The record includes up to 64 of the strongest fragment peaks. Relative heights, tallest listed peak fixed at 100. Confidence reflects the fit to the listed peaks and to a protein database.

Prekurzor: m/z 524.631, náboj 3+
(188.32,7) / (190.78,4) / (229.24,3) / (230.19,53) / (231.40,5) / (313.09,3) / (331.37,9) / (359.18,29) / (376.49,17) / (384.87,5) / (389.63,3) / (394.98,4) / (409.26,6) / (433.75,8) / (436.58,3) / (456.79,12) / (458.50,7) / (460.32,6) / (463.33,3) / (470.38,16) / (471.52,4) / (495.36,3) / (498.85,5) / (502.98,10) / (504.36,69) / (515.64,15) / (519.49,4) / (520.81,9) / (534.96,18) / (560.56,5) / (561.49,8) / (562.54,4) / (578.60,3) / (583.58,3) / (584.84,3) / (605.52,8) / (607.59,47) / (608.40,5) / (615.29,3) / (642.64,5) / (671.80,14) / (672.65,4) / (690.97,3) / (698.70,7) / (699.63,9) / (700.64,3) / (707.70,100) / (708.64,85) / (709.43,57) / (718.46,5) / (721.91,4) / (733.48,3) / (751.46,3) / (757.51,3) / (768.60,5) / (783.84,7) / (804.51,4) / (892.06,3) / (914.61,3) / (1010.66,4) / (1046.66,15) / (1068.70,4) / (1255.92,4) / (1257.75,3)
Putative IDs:
1) (tmt)-EVFQALEAGK(tmt) with a sodium ion in place of a proton (+21.982 Da) (unlocalised), 0.90
Measured neutral mass: 1570.871 Da
Assignments: y(1) = 376.49 | y(3) = 504.36 | y(5) = 768.60 | y(5)²⁺ = 384.87 | y(9)²⁺ = 607.59 | b(1) = 359.18 | b(2) = 458.50 | b(3) = 605.52 | b(4) = 733.48 | b(5) = 804.51 | b(7) = 1068.70 | b(7)²⁺ = 534.96 | a(1) = 331.37

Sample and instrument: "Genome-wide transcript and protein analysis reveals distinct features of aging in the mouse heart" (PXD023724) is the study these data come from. The sample originates from Mus musculus. The sample: strain: Diversity Outbred; material: heart; mixed in run: 10 mice of ages 6, 12 and 18 months, both sexes. Enzyme: trypsin. Spectra were acquired by CID fragmentation; the instrument was Orbitrap Fusion. Low-resolution MS/MS; allow 0.5 m/z on fragment masses.